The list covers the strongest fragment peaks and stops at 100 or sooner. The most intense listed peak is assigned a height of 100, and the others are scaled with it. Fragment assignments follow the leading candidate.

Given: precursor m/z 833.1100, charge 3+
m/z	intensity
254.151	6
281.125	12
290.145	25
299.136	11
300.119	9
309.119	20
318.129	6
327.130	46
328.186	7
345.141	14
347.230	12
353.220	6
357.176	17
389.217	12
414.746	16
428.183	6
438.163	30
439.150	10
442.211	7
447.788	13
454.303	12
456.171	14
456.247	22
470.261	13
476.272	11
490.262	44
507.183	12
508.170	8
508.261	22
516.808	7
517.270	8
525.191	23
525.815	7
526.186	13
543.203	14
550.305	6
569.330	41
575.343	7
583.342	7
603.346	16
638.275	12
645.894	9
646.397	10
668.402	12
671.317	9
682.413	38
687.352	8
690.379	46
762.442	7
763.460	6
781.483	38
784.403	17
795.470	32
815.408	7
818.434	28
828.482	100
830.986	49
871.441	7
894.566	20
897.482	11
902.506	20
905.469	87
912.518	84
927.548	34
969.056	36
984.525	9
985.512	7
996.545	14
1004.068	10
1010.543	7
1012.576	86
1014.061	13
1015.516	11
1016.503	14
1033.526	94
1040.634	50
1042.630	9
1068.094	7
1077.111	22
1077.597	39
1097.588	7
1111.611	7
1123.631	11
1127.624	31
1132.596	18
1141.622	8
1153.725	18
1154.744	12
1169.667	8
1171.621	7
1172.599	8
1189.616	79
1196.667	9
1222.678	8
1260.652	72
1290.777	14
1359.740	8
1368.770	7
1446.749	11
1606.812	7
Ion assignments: 347.230 y3 +SLK; 476.272 y4 +E; 575.343 y5 +V; 828.482 y8 +PGV; 414.746 y8²⁺; 927.548 y9 +V; 1040.634 y10 +I; 1153.725 y11 +I; 1290.777 y12 +H; 645.894 y12²⁺; 795.470 y15²⁺ +GLE; 830.986 y16²⁺ +A; 912.518 y17²⁺ +Y; 969.056 y18²⁺ +L; 1012.576 y19²⁺ +S; 1077.111 y20²⁺ +E; 1127.624 y21²⁺ +T; 345.141 b3 +ENT; 1004.068 y19-NH3²⁺; 1068.094 y20-H2O²⁺; 327.130 b3-H2O; 456.171 b4-H2O; 543.203 b5-H2O; 254.151 internal-VPG; 300.119 internal-TES-H2O; 318.129 internal-TES; 328.186 internal-VVE; 353.220 internal-VPGV; 646.397 y12²⁺ iso1
Putative peptide: ENTESLYAGLEHIIVPGVVESLK (99%)
Error: -1.2 ppm
Cleavages seen: 15 of 22

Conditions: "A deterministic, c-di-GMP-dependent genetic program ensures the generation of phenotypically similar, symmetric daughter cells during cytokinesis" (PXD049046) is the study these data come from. The sample is from Myxococcus xanthus. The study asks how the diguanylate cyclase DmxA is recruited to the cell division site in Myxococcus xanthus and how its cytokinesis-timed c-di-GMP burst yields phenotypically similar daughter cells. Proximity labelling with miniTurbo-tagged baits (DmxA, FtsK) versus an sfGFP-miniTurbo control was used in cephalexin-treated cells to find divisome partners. The sample: material: cells; treatment: biotin 100 µM and cephalexin 35 µg/ml; time: 4 h; medium: 1% CTT liquid medium; extract: streptavidin enrichment of biotinylated proteins, on-bead tryptic digest. The protease here was trypsin. Tandem mass spectra were obtained on Orbitrap Exploris 480 by means of HCD fragmentation.